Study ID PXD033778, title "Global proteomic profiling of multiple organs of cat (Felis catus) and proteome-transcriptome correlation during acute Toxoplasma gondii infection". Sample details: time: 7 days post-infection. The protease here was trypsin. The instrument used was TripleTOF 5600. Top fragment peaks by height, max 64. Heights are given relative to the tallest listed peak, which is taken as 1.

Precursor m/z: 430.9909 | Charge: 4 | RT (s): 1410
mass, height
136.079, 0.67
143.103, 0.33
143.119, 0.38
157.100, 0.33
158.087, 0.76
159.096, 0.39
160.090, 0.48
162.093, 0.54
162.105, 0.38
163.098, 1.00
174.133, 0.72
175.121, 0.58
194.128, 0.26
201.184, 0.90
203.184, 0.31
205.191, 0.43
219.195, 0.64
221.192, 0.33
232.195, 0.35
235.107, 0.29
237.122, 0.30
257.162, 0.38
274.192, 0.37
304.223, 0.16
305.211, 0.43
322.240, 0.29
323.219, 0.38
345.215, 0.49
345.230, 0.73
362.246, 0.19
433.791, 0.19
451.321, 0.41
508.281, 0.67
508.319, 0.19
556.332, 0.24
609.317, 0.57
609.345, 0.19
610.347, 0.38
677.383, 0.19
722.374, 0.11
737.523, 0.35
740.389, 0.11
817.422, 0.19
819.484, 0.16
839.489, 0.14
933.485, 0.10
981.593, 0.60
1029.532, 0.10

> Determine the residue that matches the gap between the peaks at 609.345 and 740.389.
Gap 131.044: methionine (M), residue mass 131.040.

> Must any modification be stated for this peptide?
Yes, an iTRAQ 8-plex tag on the N-terminus and an iTRAQ 8-plex tag on K1.

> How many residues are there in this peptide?
Its length is 9 residues.

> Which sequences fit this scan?
1. (+304.21)-K(+304.21)EDMTYAVR (0.99)

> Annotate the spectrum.
175.121 is y1 +R, 274.192 is y2 +V, 345.230 is y3 +A, 609.345 is y5 +TY, 740.389 is y6 +M, 737.523 is b1 +(+304.21)-K(+304.21), 433.791 is b2++ +E, 981.593 is b3 +D, 257.162 is y2-NH3, 722.374 is y6-H2O, 136.079 is Y immonium

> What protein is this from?
RRM domain-containing protein (SRSF1, A0ABI7ZQ09), residues 165 to 173.

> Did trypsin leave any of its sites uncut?
Yes: after K1 (1 in all).